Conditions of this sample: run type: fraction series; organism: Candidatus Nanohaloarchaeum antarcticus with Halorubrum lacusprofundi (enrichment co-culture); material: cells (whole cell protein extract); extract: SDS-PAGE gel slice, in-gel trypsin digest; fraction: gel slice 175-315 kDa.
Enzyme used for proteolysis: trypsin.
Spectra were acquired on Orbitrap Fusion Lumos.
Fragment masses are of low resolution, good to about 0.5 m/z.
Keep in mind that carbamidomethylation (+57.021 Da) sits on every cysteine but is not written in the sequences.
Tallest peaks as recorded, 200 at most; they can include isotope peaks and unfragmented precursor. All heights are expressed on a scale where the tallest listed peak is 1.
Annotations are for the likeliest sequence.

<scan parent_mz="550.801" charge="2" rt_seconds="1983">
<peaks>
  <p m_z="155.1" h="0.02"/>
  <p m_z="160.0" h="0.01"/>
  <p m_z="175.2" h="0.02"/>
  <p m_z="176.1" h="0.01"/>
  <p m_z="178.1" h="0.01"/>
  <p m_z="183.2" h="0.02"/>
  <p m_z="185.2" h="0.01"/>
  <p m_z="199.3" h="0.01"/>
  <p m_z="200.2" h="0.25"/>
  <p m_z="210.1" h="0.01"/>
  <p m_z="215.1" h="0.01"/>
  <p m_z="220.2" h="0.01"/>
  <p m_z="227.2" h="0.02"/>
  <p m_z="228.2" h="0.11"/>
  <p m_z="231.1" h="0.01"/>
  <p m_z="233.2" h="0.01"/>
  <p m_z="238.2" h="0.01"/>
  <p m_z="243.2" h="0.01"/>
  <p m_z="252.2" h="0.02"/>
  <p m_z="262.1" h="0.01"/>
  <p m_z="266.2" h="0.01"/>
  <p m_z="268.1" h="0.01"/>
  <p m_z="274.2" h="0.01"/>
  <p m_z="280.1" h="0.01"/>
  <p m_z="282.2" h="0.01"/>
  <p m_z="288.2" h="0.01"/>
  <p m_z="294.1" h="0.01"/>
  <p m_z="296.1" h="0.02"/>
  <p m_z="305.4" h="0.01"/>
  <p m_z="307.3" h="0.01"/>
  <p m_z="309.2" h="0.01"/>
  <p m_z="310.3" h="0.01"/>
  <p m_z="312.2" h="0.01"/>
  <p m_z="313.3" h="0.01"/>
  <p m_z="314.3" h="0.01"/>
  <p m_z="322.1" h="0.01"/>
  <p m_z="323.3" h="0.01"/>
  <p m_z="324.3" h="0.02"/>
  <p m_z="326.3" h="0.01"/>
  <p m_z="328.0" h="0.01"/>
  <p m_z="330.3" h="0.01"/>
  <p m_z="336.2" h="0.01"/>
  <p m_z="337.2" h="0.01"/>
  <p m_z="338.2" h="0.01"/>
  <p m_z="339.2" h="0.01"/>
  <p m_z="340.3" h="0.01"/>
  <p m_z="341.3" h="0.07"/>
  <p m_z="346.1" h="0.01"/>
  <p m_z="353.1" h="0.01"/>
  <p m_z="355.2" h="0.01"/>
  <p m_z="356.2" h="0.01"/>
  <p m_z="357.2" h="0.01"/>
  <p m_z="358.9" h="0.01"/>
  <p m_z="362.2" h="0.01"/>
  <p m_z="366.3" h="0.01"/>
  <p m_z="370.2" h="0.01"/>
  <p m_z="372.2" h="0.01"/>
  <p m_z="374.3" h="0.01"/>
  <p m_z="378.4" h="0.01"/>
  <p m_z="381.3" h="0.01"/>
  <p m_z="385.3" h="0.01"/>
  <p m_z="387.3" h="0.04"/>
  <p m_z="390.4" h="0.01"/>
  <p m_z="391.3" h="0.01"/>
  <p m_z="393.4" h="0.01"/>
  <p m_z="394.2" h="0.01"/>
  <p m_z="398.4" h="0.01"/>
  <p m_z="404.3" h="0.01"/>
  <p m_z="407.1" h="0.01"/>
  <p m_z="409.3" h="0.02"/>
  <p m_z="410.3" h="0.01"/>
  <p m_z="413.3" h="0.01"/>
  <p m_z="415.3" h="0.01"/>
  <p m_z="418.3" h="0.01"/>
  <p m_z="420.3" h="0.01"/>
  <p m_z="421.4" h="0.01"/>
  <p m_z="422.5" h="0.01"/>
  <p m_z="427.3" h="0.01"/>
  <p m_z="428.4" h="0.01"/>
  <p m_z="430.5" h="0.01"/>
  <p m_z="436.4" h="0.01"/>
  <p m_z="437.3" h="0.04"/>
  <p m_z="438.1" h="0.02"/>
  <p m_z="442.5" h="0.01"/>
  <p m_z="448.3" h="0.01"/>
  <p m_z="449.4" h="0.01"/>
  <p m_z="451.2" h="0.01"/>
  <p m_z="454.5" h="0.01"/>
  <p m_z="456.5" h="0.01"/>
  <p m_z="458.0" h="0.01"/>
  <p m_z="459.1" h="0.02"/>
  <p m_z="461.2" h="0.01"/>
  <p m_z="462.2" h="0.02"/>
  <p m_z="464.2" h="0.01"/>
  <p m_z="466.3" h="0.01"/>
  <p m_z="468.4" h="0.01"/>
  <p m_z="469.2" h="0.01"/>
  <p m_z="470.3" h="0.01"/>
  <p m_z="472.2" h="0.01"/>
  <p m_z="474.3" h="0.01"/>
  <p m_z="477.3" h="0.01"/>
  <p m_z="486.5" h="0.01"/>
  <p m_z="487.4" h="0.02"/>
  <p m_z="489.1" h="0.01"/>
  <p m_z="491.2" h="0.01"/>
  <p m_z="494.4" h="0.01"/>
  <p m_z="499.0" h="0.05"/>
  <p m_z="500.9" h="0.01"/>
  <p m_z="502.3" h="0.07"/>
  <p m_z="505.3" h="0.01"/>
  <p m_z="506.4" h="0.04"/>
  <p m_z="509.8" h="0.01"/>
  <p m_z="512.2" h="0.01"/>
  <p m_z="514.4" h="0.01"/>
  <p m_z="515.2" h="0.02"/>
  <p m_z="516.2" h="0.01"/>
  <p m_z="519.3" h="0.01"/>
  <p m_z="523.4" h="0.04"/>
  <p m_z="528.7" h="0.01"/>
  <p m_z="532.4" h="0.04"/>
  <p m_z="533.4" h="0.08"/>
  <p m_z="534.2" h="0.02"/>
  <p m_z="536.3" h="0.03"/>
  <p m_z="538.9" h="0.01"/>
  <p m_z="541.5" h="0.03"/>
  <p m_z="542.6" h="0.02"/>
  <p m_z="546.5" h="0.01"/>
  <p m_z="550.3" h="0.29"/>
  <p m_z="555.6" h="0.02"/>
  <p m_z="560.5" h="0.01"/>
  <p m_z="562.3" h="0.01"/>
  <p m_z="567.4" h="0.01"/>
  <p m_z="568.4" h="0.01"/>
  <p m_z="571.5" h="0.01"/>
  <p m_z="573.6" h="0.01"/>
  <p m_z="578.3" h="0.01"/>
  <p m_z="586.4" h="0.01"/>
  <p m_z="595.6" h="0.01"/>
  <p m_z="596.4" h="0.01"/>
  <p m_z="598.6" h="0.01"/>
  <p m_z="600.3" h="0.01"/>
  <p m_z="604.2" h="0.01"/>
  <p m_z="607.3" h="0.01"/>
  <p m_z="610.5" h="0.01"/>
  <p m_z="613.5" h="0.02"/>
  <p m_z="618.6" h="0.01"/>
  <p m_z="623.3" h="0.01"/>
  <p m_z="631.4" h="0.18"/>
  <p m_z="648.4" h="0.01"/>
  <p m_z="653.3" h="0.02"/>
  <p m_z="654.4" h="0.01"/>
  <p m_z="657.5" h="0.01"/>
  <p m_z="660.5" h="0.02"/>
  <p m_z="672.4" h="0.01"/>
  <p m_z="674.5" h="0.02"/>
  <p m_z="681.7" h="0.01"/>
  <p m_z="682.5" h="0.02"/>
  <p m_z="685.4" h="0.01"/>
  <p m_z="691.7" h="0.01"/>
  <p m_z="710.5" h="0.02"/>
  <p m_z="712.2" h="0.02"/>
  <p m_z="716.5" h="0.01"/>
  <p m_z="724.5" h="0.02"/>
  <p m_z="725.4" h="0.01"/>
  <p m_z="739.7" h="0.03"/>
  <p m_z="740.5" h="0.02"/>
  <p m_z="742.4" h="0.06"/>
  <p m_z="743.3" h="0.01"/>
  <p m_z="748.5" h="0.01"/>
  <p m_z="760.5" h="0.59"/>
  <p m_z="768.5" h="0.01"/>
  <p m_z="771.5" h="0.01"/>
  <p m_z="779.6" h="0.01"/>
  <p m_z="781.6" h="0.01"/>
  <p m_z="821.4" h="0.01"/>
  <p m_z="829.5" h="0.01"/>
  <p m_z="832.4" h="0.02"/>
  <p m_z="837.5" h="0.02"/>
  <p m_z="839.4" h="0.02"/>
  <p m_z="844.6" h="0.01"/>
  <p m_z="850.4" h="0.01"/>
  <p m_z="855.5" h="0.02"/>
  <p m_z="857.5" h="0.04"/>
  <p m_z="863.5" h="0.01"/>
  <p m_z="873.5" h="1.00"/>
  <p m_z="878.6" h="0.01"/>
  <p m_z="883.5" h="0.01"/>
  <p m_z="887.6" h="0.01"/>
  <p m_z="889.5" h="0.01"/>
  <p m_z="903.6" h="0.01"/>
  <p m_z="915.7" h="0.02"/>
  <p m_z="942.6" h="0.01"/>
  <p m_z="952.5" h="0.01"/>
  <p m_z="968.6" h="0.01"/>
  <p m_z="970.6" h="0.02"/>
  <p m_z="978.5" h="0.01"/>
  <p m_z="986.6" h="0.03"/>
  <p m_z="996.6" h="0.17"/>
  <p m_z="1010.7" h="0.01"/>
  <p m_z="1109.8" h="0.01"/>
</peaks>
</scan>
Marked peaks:
- 175.2: y1
- 200.2: a2
- 228.2: b2
- 341.3: b3
- 387.3: y3
- 437.3: y7(2+)
- 502.3: y4
- 631.4: y5
- 742.4: y6-18
- 743.3: y6-18 13C
- 760.5: y6
- 855.5: y7-18
- 873.5: y7
- 986.6: y8
Match: NLLEEDLVR
Certainty: confident
PTMs: none | Formula: C47H81N13O17 | Monoisotopic mass: 1099.5873 Da | Explained intensity: 48% | Cleavages seen: 7 of 8 | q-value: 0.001